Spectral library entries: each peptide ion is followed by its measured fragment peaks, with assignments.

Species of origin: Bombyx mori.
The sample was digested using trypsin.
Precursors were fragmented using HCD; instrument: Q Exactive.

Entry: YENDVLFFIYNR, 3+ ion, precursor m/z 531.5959
120.081 <999> Imm-F
136.075 <256> Imm-Y
141.065 <36>
149.022 <31>
175.118 <137> y1
181.097 <31>
226.118 <32>
233.164 <140>
253.139 <94>
253.164 <37>
253.190 <907>
265.117 <46> a2
267.148 <112> internal-FF-CO
269.124 <130>
272.135 <44> y2-NH3
289.162 <49> y2
293.113 <97> b2
294.181 <42>
295.144 <38> internal-FF
301.143 <29>
329.144 <131> internal-NDV
359.121 <46> internal-END
382.208 <27>
397.159 <49>
407.152 <33> b3
435.200 <108> y3-NH3
452.225 <545> y3
458.189 <32> internal-ENDV
522.181 <169> b4
565.308 <533> y4
576.232 <46>
593.262 <40>
621.248 <85> b5
693.044 <36>
712.377 <476> y5
859.447 <213> y6
973.533 <30>
1086.702 <28>
1530.220 <29>
1559.448 <32>
Confidence: 99%